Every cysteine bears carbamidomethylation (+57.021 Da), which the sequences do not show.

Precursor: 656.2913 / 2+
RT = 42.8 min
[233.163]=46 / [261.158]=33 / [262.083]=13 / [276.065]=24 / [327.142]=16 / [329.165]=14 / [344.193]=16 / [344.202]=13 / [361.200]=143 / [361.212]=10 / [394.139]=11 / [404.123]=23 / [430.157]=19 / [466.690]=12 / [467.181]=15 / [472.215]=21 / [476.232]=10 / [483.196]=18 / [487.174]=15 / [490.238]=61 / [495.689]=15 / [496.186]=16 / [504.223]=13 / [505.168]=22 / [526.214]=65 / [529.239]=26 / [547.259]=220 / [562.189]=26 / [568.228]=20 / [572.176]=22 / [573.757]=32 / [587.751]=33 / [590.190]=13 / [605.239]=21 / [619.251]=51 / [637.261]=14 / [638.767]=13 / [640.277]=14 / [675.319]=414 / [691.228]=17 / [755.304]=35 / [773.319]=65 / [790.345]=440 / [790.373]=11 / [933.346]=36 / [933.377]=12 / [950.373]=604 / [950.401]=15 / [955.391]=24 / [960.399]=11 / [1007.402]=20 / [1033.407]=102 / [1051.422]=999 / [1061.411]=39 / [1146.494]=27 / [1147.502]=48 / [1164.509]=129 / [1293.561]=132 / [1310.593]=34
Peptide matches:
1) FLTCDQGEWR: very strong
Monoisotopic mass: 1310.5714 Da
Mass error: -2.5 ppm
Share of listed intensity explained: 83%
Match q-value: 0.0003
Neutral mass: 1310.568 Da
Labelled peaks:
m/z 1051.422: y8
m/z 950.373: y7
m/z 790.345: y6
m/z 675.319: y5
m/z 547.259: y4
m/z 361.200: y2
m/z 1164.509: y9
m/z 1033.407: y8-H2O
m/z 526.214: y8++
m/z 773.319: y6-NH3
m/z 490.238: y3
m/z 619.251: b5-H2O
m/z 233.163: a2
m/z 933.346: y7-NH3
m/z 261.158: b2
m/z 573.757: y9-H2O++
m/z 1146.494: y9-H2O
m/z 276.065: CD internal
m/z 404.123: CDQ internal
m/z 505.168: TCDQ internal
m/z 430.157: DQGE internal
m/z 344.193: b3-H2O
m/z 467.181: y7-NH3++
m/z 637.261: b5
m/z 262.083: TC internal
m/z 504.223: b4-H2O
m/z 466.690: y7-H2O++
m/z 933.377: b8-H2O

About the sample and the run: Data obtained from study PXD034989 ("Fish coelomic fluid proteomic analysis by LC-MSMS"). Protease used: trypsin. Run on timsTOF Pro.